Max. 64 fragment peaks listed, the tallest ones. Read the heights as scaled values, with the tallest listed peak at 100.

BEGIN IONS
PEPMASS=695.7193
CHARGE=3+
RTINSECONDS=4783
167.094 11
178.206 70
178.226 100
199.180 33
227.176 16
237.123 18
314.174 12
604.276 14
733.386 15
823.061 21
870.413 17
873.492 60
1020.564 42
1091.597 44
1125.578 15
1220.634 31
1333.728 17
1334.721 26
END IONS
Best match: LLQSNPVLEAFGNAK[GG]TLR
Confidence: probable
Molecular formula: C92H153N27O28; Monoisotopic mass: 2084.1378 Da; Precursor mass error: -0.8 ppm; Share of listed intensity explained: 50%; Backbone bonds with an ion: 6 of 17; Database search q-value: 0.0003; Measured neutral mass: 2084.136 Da; Residues whose order the peaks leave open: Q3-V7, G12-R18
Peak assignments: a2 = 199.180 | b2 = 227.176 | internal LEA = 314.174 | y7 = 873.492 | y8 = 1020.564 | y9 = 1091.597 | y10 = 1220.634 | y11 = 1333.728 | y11 M+1 = 1334.721

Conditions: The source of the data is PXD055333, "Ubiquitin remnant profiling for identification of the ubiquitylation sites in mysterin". The origin of the sample is Homo sapiens. Conditions of this sample: strain: HEK293T; material: cells; genotype: mysterin RING finger and RZ finger mutant (H4014N/H4509A) overexpression; extract: K-ε-GG ubiquitin remnant peptide enrichment. The proteins were cleaved with trypsin. Instrument: Orbitrap Fusion Lumos, HCD.